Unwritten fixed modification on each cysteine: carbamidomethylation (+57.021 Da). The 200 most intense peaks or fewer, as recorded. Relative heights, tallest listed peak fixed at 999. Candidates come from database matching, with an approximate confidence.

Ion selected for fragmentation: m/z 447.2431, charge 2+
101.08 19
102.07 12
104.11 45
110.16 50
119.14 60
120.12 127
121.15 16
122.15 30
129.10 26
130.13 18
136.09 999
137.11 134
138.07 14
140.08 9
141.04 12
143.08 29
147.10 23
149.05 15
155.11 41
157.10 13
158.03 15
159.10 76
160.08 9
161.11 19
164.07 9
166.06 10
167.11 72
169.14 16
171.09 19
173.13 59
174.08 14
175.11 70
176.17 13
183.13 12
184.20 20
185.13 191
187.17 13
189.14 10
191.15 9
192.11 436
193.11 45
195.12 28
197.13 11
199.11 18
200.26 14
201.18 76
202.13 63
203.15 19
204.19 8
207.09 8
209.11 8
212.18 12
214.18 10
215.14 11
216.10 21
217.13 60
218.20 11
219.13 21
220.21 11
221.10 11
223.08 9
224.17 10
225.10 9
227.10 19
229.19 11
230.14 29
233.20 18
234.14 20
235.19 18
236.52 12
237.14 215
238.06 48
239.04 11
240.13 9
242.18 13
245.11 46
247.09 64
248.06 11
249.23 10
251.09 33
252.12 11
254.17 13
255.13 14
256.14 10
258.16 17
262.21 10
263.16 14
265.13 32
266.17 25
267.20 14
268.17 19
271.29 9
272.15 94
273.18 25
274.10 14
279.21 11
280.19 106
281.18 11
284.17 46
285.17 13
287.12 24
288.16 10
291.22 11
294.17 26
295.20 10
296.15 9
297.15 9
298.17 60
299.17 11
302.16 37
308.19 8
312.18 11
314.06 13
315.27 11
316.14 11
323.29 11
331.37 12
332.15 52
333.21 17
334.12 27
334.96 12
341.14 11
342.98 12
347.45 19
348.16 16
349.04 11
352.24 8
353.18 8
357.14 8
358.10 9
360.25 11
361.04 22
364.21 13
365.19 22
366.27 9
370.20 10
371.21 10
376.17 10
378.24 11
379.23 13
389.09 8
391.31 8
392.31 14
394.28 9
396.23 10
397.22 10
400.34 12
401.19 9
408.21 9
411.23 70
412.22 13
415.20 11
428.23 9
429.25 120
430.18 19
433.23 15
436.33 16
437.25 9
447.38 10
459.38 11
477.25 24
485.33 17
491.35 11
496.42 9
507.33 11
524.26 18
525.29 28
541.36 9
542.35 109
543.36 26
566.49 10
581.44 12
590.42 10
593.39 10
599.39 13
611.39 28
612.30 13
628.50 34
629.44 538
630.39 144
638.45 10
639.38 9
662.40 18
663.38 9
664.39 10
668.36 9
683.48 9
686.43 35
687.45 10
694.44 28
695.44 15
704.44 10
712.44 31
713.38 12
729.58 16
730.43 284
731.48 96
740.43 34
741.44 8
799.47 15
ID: YTSLMLR(+10.01) (confidence 99%)
Modifications: a heavy SILAC label on R7
Elemental formula: C33[13C]6H66N6[15N]4O11S
Precursor error: +0.1 ppm
Intensity explained: 34%
Bonds covered: 6 of 6
Source protein: WD repeat-containing protein 1 (WDR1, O75083)
Position in protein: 390-396
Ion assignments: 629.44: y5, 730.43: y6, 237.14: a2, 185.13: y1, 630.39: y5 13C, 429.25: y3, 542.35: y4, 280.19: y2-H2O, 731.48: y6 13C, 272.15: y4++, 167.11: y1-H2O, 411.23: y3-H2O, 247.09: b2-H2O, 298.17: y2, 104.11: imm(M), 265.13: b2, 712.44: y6-H2O, 611.39: y5-H2O, 525.29: y4-NH3, 334.12: b3-H2O, 543.36: y4 13C, 430.18: y3 13C, 412.22: y3-H2O 13C, 612.30: y5-H2O 13C, 713.38: y6-H2O 13C

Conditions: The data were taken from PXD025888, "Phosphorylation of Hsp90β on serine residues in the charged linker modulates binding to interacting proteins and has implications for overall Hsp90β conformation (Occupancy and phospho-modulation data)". Organism(s): Homo sapiens. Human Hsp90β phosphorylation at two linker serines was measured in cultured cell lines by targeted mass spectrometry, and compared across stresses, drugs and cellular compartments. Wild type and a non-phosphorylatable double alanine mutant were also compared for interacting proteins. Measurements were performed with Orbitrap Fusion as the instrument. Low-resolution MS/MS; allow 0.5 m/z on fragment masses.